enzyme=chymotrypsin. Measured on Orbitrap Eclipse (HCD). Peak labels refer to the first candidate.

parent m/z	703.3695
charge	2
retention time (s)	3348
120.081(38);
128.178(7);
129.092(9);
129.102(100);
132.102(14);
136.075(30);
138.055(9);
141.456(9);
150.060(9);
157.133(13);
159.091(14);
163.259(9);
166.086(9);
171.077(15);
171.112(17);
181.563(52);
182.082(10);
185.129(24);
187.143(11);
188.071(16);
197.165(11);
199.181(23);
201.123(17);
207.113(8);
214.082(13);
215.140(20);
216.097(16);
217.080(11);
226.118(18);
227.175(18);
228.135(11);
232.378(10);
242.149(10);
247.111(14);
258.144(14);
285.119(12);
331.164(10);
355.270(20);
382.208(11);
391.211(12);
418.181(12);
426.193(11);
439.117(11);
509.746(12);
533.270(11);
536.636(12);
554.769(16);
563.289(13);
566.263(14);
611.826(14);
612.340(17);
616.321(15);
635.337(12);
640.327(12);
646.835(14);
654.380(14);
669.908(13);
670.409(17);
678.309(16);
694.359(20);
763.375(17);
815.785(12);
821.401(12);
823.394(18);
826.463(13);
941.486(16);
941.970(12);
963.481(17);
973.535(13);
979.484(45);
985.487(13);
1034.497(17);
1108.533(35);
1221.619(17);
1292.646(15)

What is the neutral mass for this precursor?
By the relation M = (m/z − 1.00728) × 2, M is 1404.724 Da.

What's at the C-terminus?
Phenylalanine, symbol F.

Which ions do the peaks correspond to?
166.086 is y1; 566.263 is y4; 694.359 is y5; 823.394 is y6; 979.484 is y8; 1108.533 is y9; 554.769 is y9^2; 1221.619 is y10; 1292.646 is y11; 646.835 is y11^2; 185.129 is b2; 611.826 is b11-H2O^2; 157.133 is a2; 120.081 is imm. F

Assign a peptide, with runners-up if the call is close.
LALEGVEKERDF
Reliability: confident

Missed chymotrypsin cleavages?
2, located after L1 and L3.

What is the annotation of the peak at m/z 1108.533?
m/z 1108.533 is identified as y9, representing the last 9 residues (EGVEKERDF), charge 1+.

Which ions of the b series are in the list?
b2.

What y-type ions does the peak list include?
y1, y4, y5, y6, y8, y9, y10 and y11.